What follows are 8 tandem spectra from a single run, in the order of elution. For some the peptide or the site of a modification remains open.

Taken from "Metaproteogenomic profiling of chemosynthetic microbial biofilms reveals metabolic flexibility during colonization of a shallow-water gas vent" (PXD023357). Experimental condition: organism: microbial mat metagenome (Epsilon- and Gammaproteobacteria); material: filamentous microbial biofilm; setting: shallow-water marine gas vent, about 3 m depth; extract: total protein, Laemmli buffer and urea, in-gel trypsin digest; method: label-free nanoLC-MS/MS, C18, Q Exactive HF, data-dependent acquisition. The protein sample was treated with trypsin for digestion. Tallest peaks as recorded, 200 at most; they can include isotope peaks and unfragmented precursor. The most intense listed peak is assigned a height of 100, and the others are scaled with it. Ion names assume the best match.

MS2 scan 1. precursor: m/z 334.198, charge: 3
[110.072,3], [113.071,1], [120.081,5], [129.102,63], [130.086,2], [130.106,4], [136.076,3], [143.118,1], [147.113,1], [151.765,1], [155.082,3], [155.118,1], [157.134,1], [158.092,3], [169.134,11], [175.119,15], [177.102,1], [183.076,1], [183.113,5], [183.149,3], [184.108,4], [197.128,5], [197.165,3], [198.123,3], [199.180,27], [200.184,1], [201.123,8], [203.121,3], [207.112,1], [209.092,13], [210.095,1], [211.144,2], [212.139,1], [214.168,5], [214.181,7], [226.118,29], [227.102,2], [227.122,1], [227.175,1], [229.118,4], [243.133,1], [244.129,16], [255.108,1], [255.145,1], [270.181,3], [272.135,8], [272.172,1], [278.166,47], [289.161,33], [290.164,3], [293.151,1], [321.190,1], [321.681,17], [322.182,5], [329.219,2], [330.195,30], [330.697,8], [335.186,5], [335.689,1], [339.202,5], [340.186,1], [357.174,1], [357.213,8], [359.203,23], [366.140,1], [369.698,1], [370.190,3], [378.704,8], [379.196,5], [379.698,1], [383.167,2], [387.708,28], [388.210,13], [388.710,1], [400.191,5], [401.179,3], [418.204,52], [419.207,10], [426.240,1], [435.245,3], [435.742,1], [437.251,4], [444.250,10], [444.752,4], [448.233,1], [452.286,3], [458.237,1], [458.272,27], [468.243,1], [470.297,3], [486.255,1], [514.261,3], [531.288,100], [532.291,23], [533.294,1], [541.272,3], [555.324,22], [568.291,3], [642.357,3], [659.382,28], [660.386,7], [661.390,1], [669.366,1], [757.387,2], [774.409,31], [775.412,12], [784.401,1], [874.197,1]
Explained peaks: 175.119 = y1 +R, 289.161 = y2 +N, 418.204 = y3 +E, 531.288 = y4 +I, 659.382 = y5 +K, 330.195 = y5++, 774.409 = y6 +D, 387.708 = y6++, 444.250 = y7++ +I, 227.175 = b2 +LI, 470.297 = b4 +DK, 158.092 = y1-NH3, 272.135 = y2-NH3, 400.191 = y3-H2O, 401.179 = y3-NH3, 514.261 = y4-NH3, 642.357 = y5-NH3, 321.190 = y5-H2O++, 321.681 = y5-NH3++, 757.387 = y6-NH3, 378.704 = y6-H2O++, 379.196 = y6-NH3++, 435.245 = y7-H2O++, 452.286 = b4-H2O, 199.180 = a2, 201.123 = internal ID-CO, 229.118 = internal ID, 243.133 = internal IE, 244.129 = internal DK, 357.174 = internal IEN, 357.213 = internal IDK, 486.255 = internal DKIE, 200.184 = a2 13C, 290.164 = y2 13C, 322.182 = y5-NH3++ 13C, 330.697 = y5++ 13C, 379.698 = y6-NH3++ 13C, 388.210 = y6++ 13C, 388.710 = y6++ 13C2, 419.207 = y3 13C, 435.742 = y7-H2O++ 13C, 444.752 = y7++ 13C, 532.291 = y4 13C, 533.294 = y4 13C2, 660.386 = y5 13C, 661.390 = y5 13C2, 775.412 = y6 13C
Peptide: LIDKIENR (confident)
Termini: one end was not made by the enzyme

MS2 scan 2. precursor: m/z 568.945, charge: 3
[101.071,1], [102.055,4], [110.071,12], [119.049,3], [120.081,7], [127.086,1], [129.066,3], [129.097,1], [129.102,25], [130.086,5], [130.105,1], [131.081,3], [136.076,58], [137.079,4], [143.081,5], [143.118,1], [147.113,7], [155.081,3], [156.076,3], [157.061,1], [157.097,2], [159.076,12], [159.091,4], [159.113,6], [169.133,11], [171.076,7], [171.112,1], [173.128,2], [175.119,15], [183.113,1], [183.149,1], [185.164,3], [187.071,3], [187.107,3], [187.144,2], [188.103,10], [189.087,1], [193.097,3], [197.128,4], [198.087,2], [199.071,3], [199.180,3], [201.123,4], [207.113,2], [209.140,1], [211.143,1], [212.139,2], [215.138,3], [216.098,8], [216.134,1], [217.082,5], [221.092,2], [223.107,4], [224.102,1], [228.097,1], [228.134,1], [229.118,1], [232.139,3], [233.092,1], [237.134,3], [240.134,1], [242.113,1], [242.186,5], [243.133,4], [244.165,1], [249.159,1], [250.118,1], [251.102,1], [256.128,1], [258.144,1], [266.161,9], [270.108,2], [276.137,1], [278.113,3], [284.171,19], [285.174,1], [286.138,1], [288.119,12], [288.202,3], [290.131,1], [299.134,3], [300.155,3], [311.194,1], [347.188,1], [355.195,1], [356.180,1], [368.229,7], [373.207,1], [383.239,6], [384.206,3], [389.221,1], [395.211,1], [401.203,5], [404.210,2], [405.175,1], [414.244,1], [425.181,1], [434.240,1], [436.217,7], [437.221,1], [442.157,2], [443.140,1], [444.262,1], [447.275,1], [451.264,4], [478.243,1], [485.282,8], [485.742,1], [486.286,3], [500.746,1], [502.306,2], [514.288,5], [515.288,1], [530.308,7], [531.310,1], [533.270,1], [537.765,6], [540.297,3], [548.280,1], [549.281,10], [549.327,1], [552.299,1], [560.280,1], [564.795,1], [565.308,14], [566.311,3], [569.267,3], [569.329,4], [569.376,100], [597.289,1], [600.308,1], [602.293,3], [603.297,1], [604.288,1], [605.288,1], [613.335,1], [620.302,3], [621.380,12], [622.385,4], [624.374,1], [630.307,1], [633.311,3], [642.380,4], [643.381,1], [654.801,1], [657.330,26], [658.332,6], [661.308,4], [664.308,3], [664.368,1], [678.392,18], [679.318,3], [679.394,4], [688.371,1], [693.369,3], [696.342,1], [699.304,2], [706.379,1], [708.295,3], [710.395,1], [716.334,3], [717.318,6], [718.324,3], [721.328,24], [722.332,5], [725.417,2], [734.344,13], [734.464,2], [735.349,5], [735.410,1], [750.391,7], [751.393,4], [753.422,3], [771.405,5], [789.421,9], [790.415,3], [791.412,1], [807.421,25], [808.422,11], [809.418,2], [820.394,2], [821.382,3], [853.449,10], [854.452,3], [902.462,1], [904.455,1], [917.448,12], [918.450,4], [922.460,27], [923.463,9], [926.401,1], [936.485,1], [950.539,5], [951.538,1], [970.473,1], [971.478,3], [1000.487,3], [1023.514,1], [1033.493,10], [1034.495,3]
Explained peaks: 147.113 = y1 +K, 284.171 = y2 +H, 383.239 = y3 +V, 530.308 = y4 +F, 693.369 = y5 +Y, 347.188 = y5++, 750.391 = y6 +G, 404.210 = y7++ +G, 970.473 = y8 +Y, 485.742 = y8++, 216.134 = b2 +KS, 436.217 = b4 +YG, 533.270 = b5 +P, 620.302 = b6 +S, 734.344 = b7 +N, 129.102 = y1-H2O, 130.086 = y1-NH3, 266.161 = y2-H2O, 654.801 = y12-NH3++, 602.293 = b6-H2O, 716.334 = b7-H2O, 717.318 = b7-NH3, 224.102 = internal GPS-H2O, 242.113 = internal GPS, 278.113 = internal YGG, 299.134 = internal PSN, 405.175 = internal SYGP, 425.181 = internal GGYF, 110.071 = H immonium, 120.081 = F immonium, 136.076 = Y immonium, 130.105 = y1-H2O 13C, 137.079 = Y immonium 13C, 285.174 = y2 13C, 437.221 = b4 13C, 531.310 = y4 13C, 603.297 = b6-H2O 13C, 718.324 = b7-NH3 13C, 735.349 = b7 13C, 751.393 = y6 13C, 971.478 = y8 13C
Peptide: KSYGPSNYGGYFVHK isolated at M+1 (confident)

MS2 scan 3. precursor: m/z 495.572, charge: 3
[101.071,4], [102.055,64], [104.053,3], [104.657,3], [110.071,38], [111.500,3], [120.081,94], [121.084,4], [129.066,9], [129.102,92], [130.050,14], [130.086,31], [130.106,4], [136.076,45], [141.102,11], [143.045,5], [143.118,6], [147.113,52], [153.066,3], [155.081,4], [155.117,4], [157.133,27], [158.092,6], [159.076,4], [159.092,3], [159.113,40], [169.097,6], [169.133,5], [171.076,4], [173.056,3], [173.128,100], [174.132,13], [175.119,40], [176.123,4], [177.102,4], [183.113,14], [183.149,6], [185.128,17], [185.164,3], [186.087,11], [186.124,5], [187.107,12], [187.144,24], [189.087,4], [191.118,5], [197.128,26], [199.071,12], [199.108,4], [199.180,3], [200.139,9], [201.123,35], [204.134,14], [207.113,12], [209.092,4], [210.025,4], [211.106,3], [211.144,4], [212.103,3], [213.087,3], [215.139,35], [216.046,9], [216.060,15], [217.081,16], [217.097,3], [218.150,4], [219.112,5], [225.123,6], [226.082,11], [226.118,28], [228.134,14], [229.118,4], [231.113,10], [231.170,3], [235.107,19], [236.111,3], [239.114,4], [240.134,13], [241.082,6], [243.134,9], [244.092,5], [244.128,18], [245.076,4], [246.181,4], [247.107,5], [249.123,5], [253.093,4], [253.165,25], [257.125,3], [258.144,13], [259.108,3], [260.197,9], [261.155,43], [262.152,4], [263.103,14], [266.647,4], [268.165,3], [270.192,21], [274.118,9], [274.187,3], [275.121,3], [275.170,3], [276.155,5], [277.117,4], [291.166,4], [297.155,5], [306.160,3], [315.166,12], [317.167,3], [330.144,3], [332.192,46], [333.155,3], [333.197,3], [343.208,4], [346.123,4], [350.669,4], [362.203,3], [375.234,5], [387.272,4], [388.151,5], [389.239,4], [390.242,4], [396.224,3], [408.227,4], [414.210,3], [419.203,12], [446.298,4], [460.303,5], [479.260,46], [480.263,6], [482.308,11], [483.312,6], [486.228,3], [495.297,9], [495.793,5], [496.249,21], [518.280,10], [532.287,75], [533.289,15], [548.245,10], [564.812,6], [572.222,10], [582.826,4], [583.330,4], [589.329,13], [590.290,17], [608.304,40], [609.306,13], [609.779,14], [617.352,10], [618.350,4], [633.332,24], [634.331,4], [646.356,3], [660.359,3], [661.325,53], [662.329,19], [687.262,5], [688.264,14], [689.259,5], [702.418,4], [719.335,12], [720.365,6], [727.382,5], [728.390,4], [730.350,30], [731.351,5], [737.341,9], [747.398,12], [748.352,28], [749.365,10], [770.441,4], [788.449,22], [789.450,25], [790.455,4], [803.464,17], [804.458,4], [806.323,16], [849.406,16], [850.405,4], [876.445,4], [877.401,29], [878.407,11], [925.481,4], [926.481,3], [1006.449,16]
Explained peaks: nothing assigned
Peptide: unassigned

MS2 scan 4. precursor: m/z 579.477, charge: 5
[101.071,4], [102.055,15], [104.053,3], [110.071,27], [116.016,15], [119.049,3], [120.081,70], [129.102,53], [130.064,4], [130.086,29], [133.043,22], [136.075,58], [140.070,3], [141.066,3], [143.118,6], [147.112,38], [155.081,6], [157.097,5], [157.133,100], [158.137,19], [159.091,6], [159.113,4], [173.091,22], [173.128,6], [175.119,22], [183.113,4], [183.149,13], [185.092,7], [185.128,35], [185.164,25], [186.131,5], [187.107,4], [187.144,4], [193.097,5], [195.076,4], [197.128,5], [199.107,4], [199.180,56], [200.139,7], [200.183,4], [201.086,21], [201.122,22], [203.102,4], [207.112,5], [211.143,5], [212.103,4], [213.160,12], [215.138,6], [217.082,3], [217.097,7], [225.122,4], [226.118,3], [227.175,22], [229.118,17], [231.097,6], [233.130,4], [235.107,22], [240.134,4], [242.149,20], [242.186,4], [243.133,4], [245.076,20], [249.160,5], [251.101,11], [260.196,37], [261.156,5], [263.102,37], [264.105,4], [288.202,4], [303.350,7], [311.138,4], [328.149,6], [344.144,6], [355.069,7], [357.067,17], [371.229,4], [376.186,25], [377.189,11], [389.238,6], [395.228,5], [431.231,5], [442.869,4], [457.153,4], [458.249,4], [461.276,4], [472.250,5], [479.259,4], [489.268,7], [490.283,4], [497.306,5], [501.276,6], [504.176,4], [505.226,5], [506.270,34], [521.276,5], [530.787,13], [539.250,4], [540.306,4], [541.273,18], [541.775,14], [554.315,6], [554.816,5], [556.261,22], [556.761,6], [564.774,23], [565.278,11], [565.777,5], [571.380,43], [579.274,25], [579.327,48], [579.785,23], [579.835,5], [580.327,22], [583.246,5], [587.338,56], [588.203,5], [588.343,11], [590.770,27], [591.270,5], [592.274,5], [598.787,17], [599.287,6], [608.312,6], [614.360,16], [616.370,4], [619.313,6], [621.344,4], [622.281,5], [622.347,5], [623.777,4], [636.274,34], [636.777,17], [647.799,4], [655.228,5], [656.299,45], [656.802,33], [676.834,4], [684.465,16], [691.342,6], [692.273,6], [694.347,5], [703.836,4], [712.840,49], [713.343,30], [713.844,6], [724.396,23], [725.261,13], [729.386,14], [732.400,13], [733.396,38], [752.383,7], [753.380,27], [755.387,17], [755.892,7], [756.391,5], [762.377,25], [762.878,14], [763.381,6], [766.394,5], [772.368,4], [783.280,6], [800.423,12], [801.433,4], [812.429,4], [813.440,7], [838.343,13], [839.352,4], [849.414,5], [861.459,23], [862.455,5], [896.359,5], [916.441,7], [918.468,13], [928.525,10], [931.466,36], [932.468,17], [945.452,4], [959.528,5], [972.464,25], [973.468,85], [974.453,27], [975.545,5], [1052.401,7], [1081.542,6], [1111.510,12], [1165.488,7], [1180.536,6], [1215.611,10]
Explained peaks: 147.112 = y1 +K, 260.196 = y2 +I, 389.238 = y3 +E, 490.283 = y4 +T, 587.338 = y5 +P, 724.396 = y6 +H, 861.459 = y7 +H, 431.231 = y7++, 918.468 = y8 +G, 1081.542 = y9 +Y, 541.273 = y9++, 598.787 = y10++ +D, 656.299 = y11++ +D, 712.840 = y12++ +I, 762.377 = y13++ +V, 263.102 = b2 +FD, 376.186 = b3 +I, 1111.510 = b9, 556.261 = b9++, 636.274 = b10++ +C(+57.02), 129.102 = y1-H2O, 130.086 = y1-NH3, 242.186 = y2-H2O, 371.229 = y3-H2O, 703.836 = y12-H2O++, 235.107 = a2, 328.149 = internal PTE, 344.144 = internal IDD, 101.071 = Q immonium, 102.055 = E immonium, 110.071 = H immonium, 120.081 = F immonium, 133.043 = C(cam) immonium, 136.075 = Y immonium, 264.105 = b2 13C, 377.189 = b3 13C, 541.775 = y9++ 13C, 556.761 = b9++ 13C, 588.343 = y5 13C, 599.287 = y10++ 13C, 636.777 = b10++ 13C, 656.802 = y11++ 13C, 713.343 = y12++ 13C, 713.844 = y12++ 13C2, 762.878 = y13++ 13C, 763.381 = y13++ 13C2, 862.455 = y7 13C
Peptide: FDIVQNHE(+14.02)NC(+57.02)VVIDDYGHHPTEIK (likely)

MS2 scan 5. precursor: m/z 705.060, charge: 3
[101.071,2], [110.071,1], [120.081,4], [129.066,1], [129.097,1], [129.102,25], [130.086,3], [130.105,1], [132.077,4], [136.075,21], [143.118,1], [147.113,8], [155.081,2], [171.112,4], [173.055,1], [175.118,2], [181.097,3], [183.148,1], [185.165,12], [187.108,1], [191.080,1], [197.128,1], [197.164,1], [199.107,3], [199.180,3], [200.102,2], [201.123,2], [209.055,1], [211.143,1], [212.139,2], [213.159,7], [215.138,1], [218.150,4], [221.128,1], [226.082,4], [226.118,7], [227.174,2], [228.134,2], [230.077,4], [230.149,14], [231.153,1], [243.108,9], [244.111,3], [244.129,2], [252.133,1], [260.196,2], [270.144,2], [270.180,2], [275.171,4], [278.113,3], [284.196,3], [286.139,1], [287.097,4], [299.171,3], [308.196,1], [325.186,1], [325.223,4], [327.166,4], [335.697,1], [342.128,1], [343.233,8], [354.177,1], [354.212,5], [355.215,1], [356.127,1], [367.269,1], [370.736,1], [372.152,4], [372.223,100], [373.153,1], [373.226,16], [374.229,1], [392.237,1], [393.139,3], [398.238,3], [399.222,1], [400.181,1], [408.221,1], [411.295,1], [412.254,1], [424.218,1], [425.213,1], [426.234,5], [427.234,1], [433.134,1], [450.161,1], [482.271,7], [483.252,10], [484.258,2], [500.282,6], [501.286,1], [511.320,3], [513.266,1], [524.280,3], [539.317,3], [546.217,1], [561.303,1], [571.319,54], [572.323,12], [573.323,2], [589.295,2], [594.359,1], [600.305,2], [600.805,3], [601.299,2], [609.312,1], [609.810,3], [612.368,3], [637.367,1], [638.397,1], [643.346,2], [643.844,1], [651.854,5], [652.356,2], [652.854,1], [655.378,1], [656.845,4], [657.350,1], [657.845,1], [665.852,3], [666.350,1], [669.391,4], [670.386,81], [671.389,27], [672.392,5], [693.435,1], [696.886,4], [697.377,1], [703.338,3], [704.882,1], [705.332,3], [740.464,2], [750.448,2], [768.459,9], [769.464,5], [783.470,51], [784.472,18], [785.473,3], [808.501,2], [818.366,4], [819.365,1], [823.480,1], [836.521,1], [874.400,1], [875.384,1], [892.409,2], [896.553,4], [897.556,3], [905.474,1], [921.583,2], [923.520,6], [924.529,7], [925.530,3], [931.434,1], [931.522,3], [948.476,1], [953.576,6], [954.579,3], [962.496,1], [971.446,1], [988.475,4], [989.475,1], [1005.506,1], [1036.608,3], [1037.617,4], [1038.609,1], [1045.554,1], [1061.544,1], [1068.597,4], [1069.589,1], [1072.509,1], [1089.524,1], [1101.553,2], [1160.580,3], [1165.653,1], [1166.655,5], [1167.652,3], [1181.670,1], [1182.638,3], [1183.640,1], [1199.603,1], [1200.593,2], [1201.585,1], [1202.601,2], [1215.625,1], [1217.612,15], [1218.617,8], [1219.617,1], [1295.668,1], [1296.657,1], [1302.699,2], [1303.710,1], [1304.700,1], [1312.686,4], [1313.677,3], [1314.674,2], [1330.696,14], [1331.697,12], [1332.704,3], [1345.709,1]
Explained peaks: nothing assigned
Peptide: no confident match

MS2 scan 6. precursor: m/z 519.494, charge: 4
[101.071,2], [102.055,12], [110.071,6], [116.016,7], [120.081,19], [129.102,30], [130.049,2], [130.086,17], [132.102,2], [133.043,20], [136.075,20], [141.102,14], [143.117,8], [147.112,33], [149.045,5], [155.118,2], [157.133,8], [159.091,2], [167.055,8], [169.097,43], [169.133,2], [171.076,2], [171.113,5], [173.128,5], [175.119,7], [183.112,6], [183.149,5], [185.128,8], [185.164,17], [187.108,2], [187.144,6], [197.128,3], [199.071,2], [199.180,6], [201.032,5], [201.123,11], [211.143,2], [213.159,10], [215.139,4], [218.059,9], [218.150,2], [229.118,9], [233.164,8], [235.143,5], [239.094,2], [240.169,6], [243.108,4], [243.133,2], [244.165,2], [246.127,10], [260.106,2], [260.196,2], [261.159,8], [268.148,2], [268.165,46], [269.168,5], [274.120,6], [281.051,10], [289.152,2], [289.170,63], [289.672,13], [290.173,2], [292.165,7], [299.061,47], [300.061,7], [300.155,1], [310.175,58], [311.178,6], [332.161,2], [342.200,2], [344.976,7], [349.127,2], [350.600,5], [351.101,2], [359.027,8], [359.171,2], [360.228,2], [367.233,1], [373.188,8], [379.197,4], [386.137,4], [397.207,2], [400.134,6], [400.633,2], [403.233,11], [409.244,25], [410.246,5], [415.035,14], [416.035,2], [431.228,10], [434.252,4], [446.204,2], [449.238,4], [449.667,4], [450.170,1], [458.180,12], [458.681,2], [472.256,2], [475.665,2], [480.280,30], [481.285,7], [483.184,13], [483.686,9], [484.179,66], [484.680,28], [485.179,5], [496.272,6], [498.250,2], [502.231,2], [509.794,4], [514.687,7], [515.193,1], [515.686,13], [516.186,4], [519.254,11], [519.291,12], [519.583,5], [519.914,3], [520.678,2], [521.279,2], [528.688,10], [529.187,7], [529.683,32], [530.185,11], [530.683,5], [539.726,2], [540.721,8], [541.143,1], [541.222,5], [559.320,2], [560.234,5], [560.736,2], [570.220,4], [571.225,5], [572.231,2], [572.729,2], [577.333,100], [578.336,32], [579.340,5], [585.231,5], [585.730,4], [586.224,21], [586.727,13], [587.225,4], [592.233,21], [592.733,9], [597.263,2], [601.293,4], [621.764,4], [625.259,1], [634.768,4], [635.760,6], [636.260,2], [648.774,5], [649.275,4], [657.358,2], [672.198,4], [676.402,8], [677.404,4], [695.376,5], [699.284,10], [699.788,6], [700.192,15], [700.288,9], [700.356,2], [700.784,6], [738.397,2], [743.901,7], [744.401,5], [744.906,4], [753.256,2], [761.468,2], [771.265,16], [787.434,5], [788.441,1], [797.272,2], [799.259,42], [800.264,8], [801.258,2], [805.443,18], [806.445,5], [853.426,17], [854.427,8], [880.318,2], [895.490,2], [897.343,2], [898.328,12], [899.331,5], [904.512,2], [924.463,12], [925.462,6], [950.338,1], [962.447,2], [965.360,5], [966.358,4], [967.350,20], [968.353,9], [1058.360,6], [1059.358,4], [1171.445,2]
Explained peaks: 147.112 = y1 +K, 310.175 = y2 +Y, 409.244 = y3 +V, 480.280 = y4 +A, 577.333 = y5 +P, 289.170 = y5++, 676.402 = y6 +V, 805.443 = y7 +E, 904.512 = y8 +V, 218.059 = b2 +GC(+57.02), 700.192 = b6, 799.259 = b7 +V, 898.328 = b8 +V, 1058.360 = b9 +C(+57.02), 1171.445 = b10 +L, 129.102 = y1-H2O, 130.086 = y1-NH3, 292.165 = y2-H2O, 787.434 = y7-H2O, 880.318 = b8-H2O, 672.198 = a6, 771.265 = a7, 268.165 = internal VPA, 342.200 = internal LVE, 359.171 = internal VVC(+57.02), 367.233 = internal VPAV, 373.188 = internal VC(+57.02)L, 397.207 = internal EVPA, 431.228 = internal PAVY, 472.256 = internal VVC(+57.02)L, 502.231 = internal C(+57.02)LVE, 101.071 = Q immonium, 102.055 = E immonium, 133.043 = C(cam) immonium, 136.075 = Y immonium, 269.168 = internal VPA 13C, 289.672 = y5++ 13C, 290.173 = y5++ 13C2, 311.178 = y2 13C, 410.246 = y3 13C, 481.285 = y4 13C, 578.336 = y5 13C, 579.340 = y5 13C2, 677.404 = y6 13C, 788.441 = y7-H2O 13C, 800.264 = b7 13C, 806.445 = y7 13C, 899.331 = b8 13C, 1059.358 = b9 13C
Peptide: GC(+57.02)NQSEVVC(+57.02)LVEVPAVYK with an aluminium ion in place of three protons (+23.958 Da); the site is not settled (probable)

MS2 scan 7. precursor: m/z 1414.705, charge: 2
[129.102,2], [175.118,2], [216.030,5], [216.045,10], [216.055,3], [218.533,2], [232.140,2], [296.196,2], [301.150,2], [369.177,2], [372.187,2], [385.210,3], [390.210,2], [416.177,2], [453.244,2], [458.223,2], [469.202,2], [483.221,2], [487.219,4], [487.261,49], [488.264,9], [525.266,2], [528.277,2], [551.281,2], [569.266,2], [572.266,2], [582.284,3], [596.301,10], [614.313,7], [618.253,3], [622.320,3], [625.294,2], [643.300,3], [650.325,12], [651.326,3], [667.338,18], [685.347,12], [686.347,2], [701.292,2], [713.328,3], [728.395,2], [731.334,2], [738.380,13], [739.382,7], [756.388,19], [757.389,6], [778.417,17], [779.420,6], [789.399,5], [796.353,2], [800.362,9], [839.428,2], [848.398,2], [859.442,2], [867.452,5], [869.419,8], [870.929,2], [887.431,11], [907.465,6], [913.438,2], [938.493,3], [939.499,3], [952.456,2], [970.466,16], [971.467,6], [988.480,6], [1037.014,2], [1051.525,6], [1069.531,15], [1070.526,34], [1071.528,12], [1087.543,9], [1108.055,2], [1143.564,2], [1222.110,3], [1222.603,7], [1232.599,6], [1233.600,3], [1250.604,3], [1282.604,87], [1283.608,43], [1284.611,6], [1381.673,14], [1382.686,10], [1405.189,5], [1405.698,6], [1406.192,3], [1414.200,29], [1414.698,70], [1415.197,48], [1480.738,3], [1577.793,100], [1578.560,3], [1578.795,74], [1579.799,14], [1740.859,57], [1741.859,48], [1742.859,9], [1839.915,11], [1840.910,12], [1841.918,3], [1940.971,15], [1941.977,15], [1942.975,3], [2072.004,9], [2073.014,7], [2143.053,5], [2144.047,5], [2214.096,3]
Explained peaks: 175.118 = y1 +R, 232.140 = y2 +G, 390.210 = y4 +GT, 487.261 = y5 +P, 650.325 = y6 +Y, 778.417 = y7 +K, 907.465 = y8 +E, 1070.526 = y9 +Y, 1282.604 = y11 +PD, 1381.673 = y12 +V, 1480.738 = y13 +V, 1577.793 = y14 +P, 789.399 = y14++, 1740.859 = y15 +Y, 870.929 = y15++, 1839.915 = y16 +V, 1940.971 = y17 +T, 2072.004 = y18 +M, 2143.053 = y19 +A, 2214.096 = y20 +A, 1222.110 = y23++ +GTA, 385.210 = b4, 614.313 = b7 +GTA, 685.347 = b8 +A, 756.388 = b9 +A, 887.431 = b10 +M, 988.480 = b11 +T, 1087.543 = b12 +V, 1250.604 = b13 +Y, 525.266 = b6-H2O, 596.301 = b7-H2O, 667.338 = b8-H2O, 738.380 = b9-H2O, 869.419 = b10-H2O, 970.466 = b11-H2O, 1069.531 = b12-H2O, 1232.599 = b13-H2O, 129.102 = a2, 728.395 = a9, 1405.189 = precursor-H2O++, 1414.200 = precursor++, 296.196 = internal PVV, 301.150 = internal GTAA, 796.353 = internal PDYEKY, 488.264 = y5 13C, 651.326 = y6 13C, 686.347 = b8 13C, 739.382 = b9-H2O 13C, 757.389 = b9 13C, 779.420 = y7 13C, 971.467 = b11-H2O 13C, 1071.528 = y9 13C, 1222.603 = y23++ 13C, 1233.600 = b13-H2O 13C, 1283.608 = y11 13C, 1284.611 = y11 13C2, 1382.686 = y12 13C, 1405.698 = precursor-H2O++ 13C, 1406.192 = precursor-H2O++ 13C2, 1414.698 = precursor++ 13C, 1415.197 = precursor++ 13C2, 1578.795 = y14 13C, 1579.799 = y14 13C2, 1741.859 = y15 13C, 1742.859 = y15 13C2, 1840.910 = y16 13C, 1841.918 = y16 13C2, 1941.977 = y17 13C, 1942.975 = y17 13C2, 2073.014 = y18 13C, 2144.047 = y19 13C
Peptide: GVLN(+0.98)GTAAAMTVYPVVPDYEKYPGTGR isolated at M+1 (probable)

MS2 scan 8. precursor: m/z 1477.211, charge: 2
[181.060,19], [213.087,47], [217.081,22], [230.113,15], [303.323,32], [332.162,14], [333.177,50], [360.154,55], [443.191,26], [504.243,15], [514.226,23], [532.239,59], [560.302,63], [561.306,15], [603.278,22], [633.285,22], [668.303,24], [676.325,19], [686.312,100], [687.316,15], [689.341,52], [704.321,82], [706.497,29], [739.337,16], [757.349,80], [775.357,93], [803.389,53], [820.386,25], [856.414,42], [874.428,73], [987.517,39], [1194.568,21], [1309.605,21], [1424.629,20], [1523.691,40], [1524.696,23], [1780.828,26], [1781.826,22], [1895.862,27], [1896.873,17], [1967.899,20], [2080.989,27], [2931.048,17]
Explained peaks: 333.177 = y3 +GEK, 560.302 = y5 +NL, 689.341 = y6 +E, 213.087 = b2 +PD, 360.154 = b3 +F, 532.239 = b5 +TA, 633.285 = b6 +T, 704.321 = b7 +A, 803.389 = b8 +V, 987.517 = b10 +LA, 443.191 = b4-H2O, 514.226 = b5-H2O, 686.312 = b7-H2O, 332.162 = a3, 504.243 = a5, 676.325 = a7, 561.306 = y5 13C, 687.316 = b7-H2O 13C
Peptide: PDFTATAVLADGQIVEDFNLM(+15.99)ENLGEK (probable)
Termini: one end was not made by the enzyme